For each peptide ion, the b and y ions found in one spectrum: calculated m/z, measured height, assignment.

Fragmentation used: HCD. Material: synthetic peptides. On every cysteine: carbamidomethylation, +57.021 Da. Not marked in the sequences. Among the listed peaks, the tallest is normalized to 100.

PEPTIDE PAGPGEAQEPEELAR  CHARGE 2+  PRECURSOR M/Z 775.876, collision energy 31
BEGIN PEAKS
169.097 : 17 b2
175.119 : 14 y1
226.119 : 22 b3
246.156 : 8 y2
323.171 : 2 b4
359.240 : 10 y3
380.193 : 7 b5
488.283 : 11 y4
509.235 : 14 b6
580.273 : 8 b7
617.325 : 3 y5
663.320 : 64 y12 2+
691.831 : 44 y13 2+
708.331 : 6 b8
714.378 : 100 y6
727.350 : 7 y14 2+
837.374 : 11 b9
843.421 : 43 y7
971.479 : 43 y8
1042.516 : 67 y9
1063.469 : 2 b11
1171.559 : 14 y10
1192.512 : 3 b12
1228.580 : 22 y11
1325.633 : 19 y12
1382.655 : 23 y13
1453.692 : 9 y14
END PEAKS

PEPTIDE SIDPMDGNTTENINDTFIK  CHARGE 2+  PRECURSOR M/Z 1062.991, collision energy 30
BEGIN PEAKS
147.113 : 33 y1
201.123 : 32 b2
260.197 : 32 y2
316.150 : 45 b3
407.265 : 34 y3
413.203 : 27 b4
508.313 : 60 y4
544.244 : 5 b5
623.340 : 26 y5
659.271 : 6 b6
716.292 : 6 b7
737.383 : 83 y6
830.335 : 7 b8
850.467 : 29 y7
905.420 : 100 y16 2+
931.383 : 6 b9
964.510 : 63 y8
1019.475 : 6 y18 2+
1093.552 : 45 y9
1194.600 : 64 y10
1295.648 : 45 y11
1409.691 : 7 y12
1466.712 : 46 y13
1581.739 : 28 y14
END PEAKS

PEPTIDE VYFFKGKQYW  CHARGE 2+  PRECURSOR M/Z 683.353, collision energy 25
BEGIN PEAKS
205.097 : 69 y1
263.139 : 100 b2
368.160 : 40 y2
405.219 : 5 y6 2+
410.207 : 43 b3
478.753 : 8 y7 2+
496.219 : 7 y3
552.287 : 96 y8 2+
557.276 : 6 b4
581.308 : 39 b9 2+
624.314 : 5 y4
633.819 : 64 y9 2+
681.336 : 43 y5
685.371 : 5 b5
742.392 : 5 b6
809.430 : 27 y6
870.487 : 13 b7
956.499 : 40 y7
998.546 : 29 b8
1103.567 : 64 y8
1161.609 : 21 b9
1266.631 : 9 y9
END PEAKS

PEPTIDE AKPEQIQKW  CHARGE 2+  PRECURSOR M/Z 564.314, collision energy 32
BEGIN PEAKS
200.139 : 38 b2
205.097 : 13 y1
333.192 : 23 y2
461.251 : 10 y3
464.748 : 49 y7 2+
528.795 : 8 y8 2+
574.335 : 6 y4
667.377 : 4 b6
702.393 : 8 y5
795.436 : 3 b7
831.436 : 13 y6
923.531 : 4 b8
928.489 : 100 y7
END PEAKS

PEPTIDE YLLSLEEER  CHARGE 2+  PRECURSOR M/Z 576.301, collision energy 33
BEGIN PEAKS
175.119 : 10 y1
277.155 : 49 b2
304.162 : 10 y2
390.239 : 3 b3
433.204 : 8 y3
438.227 : 2 y7 2+
477.271 : 1 b4
562.247 : 15 y4
675.331 : 20 y5
762.363 : 71 y6
875.447 : 100 y7
988.531 : 10 y8
END PEAKS

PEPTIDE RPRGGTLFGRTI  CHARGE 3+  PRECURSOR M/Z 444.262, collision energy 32
BEGIN PEAKS
132.102 : 17 y1
205.635 : 11 b3 2+
233.150 : 17 y2
234.146 : 4 b4 2+
254.161 : 5 b2
262.656 : 5 b5 2+
297.174 : 10 y5 2+
313.180 : 8 b6 2+
369.722 : 15 b7 2+
389.251 : 3 y3
443.256 : 23 b8 2+
446.272 : 61 y4
471.767 : 26 b9 2+
539.312 : 7 y10 2+
549.818 : 2 b10 2+
587.838 : 68 y11 2+
593.341 : 100 y5
706.425 : 17 y6
738.437 : 2 b7
807.472 : 2 y7
864.494 : 2 y8
921.515 : 9 y9
942.527 : 2 b9
END PEAKS

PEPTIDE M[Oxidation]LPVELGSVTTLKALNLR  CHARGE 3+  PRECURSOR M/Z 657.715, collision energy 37
BEGIN PEAKS
175.119 : 36 y1
261.127 : 32 b2
288.203 : 6 y2
402.246 : 20 y3
457.248 : 5 b4
464.801 : 7 y8 2+
515.330 : 41 y4
564.859 : 5 y10 2+
586.367 : 77 y5
608.375 : 10 y11 2+
636.885 : 39 y12 2+
693.427 : 38 y13 2+
714.462 : 72 y6
757.949 : 36 y14 2+
807.483 : 16 y15 2+
827.546 : 34 y7
856.009 : 27 y16 2+
912.551 : 4 y17 2+
928.594 : 46 y8
1029.641 : 100 y9
1128.710 : 28 y10
1215.742 : 36 y11
1272.763 : 90 y12
1385.848 : 34 y13
1514.890 : 17 y14
END PEAKS

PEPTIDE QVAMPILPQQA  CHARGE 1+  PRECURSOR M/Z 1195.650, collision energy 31
BEGIN PEAKS
218.114 : 14 y2
228.134 : 11 b2
299.171 : 44 b3
346.172 : 5 y3
430.212 : 24 b4
443.225 : 100 y4
527.265 : 6 b5
556.309 : 30 y5
640.349 : 11 b6
753.433 : 7 b7
766.446 : 22 y7
END PEAKS

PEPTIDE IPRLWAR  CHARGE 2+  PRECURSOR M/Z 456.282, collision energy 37
BEGIN PEAKS
175.119 : 92 y1
211.144 : 7 b2
246.156 : 9 y2
351.214 : 16 y5 2+
367.245 : 19 b3
399.740 : 100 y6 2+
432.235 : 23 y3
480.329 : 7 b4
545.319 : 69 y4
666.409 : 19 b5
701.421 : 3 y5
737.446 : 23 b6
798.473 : 5 y6
END PEAKS

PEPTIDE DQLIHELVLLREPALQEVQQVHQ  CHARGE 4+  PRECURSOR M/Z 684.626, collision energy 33
BEGIN PEAKS
147.076 : 70 y1
244.093 : 23 b2
284.135 : 51 y2
320.164 : 3 y5 2+
357.177 : 20 b3
369.698 : 5 y6 2+
383.204 : 17 y3
425.227 : 3 b7 2+
470.261 : 8 b4
487.280 : 4 b12 3+
511.262 : 17 y4
554.791 : 3 y9 2+
607.320 : 8 b5
639.321 : 33 y5
665.896 : 7 b11 2+
666.705 : 3 b17 3+
667.381 : 5 y17 3+
710.395 : 3 y18 3+
730.417 : 26 b12 2+
736.362 : 10 b6
738.389 : 24 y6
778.943 : 8 b13 2+
814.462 : 100 b14 2+
849.446 : 17 b7
867.432 : 24 y7
871.004 : 54 b15 2+
894.492 : 5 y15 2+
935.033 : 20 b16 2+
948.515 : 10 b8
995.490 : 5 y8
999.555 : 24 b17 2+
1000.568 : 8 y17 2+
END PEAKS

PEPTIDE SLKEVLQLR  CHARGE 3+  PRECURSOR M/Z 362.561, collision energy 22
BEGIN PEAKS
175.119 : 9 y1
201.123 : 7 b2
208.634 : 3 y3 2+
265.176 : 31 y4 2+
288.203 : 38 y2
329.218 : 8 b3
335.710 : 3 b6 2+
416.262 : 100 y3
443.279 : 37 y7 2+
458.261 : 14 b4
499.821 : 4 y8 2+
529.346 : 21 y4
557.329 : 68 b5
628.414 : 4 y5
670.413 : 8 b6
757.457 : 6 y6
END PEAKS